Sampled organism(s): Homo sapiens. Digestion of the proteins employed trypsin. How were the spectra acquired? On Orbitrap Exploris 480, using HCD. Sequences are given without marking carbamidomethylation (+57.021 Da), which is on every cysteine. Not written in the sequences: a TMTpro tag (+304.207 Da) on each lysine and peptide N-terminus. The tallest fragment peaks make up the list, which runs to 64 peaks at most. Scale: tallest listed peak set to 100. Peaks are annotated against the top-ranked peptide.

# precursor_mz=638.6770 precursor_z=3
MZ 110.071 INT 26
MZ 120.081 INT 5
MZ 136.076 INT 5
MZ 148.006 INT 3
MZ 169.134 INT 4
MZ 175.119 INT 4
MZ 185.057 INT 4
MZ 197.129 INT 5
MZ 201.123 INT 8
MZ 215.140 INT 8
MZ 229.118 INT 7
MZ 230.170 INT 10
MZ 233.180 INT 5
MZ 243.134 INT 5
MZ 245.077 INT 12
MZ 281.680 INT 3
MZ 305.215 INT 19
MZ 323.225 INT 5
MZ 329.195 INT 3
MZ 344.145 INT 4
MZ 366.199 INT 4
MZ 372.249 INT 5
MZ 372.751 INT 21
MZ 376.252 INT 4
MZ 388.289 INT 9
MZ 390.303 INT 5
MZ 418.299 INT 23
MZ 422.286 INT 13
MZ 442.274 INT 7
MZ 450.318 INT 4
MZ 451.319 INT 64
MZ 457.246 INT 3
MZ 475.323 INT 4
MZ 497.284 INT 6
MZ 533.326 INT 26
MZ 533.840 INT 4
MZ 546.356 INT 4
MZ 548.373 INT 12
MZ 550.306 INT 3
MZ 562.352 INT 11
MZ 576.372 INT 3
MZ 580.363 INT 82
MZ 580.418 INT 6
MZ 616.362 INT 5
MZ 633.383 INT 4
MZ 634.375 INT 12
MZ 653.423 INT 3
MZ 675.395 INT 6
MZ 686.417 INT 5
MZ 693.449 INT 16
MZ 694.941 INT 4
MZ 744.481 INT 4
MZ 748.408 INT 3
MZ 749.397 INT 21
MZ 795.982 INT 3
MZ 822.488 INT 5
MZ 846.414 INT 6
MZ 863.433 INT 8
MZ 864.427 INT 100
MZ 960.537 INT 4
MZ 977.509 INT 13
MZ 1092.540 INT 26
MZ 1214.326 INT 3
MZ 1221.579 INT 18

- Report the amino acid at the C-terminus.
  Lysine, i.e. K.

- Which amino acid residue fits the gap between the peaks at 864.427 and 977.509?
  The gap is 113.082, which matches leucine or isoleucine (L/I), residue mass 113.084.

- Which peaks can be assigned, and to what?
  451.319: y1+ +K
580.363: y2+ +E
693.449: y3+ +I
822.488: y4+ +E
418.299: b1+ +L
533.326: b2+ +D
634.375: b3+ +T
749.397: b4+ +D
864.427: b5+ +D
977.509: b6+ +L
1092.540: b7+ +D
1221.579: b8+ +E
562.352: y2-H2O+
281.680: y2-H2O++
616.362: b3-H2O+
846.414: b5-H2O+
390.303: a1+
201.123: internal DL-CO
215.140: internal EI-CO
229.118: internal DL
243.134: internal EI
245.077: internal DE
344.145: internal DDL
305.215: intact tag

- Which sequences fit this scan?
  1) LDTDDLDEIEK 99%